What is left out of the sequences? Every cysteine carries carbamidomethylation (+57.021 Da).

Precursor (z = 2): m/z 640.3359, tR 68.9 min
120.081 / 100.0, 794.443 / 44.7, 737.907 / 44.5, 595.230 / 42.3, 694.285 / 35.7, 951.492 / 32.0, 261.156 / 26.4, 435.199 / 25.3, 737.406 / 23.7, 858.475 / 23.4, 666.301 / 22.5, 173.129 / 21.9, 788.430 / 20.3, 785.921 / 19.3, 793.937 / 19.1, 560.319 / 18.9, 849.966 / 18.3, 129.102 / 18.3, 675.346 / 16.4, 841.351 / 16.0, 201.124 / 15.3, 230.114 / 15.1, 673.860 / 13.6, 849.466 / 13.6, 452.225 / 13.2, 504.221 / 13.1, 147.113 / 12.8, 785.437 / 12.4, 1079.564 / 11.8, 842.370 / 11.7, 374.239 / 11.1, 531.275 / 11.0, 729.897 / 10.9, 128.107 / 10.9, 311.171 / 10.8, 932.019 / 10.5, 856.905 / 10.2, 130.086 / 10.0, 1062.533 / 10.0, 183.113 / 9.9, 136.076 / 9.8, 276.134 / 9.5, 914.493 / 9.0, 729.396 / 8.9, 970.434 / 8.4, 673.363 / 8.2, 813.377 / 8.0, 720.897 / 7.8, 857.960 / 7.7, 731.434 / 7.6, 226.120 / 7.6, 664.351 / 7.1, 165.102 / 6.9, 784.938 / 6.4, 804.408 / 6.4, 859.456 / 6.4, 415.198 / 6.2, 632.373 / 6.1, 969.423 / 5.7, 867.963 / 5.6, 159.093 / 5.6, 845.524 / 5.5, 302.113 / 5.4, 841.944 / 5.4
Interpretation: VTQYLDWINK (prob. 99%)
PTMs: none; Monoisotopic mass: 1278.6608 Da; Matched intensity: 27%; Bonds covered: 8 of 9; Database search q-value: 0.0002; Neutral mass: 1278.657 Da
Peak labels: 951.492 y7, 261.156 y2, 173.129 a2, 788.430 y6, 560.319 y4, 129.102 y1-H2O, 675.346 y5, 201.124 b2, 147.113 y1, 374.239 y3, 531.275 y8-H2O++, 311.171 b3-H2O, 130.086 y1-NH3, 1062.533 y8-NH3, 183.113 b2-H2O, 136.076 Imm-Y, 415.198 internal LDW, 159.093 Imm-W

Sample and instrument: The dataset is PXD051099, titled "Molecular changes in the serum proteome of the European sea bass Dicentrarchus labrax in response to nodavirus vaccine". Material from Dicentrarchus labrax was analysed. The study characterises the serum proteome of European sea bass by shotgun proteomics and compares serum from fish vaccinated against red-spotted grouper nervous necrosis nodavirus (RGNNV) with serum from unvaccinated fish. Sample details: material: blood serum. Protein digestion was performed with trypsin. The instrument used was Orbitrap Exploris 480.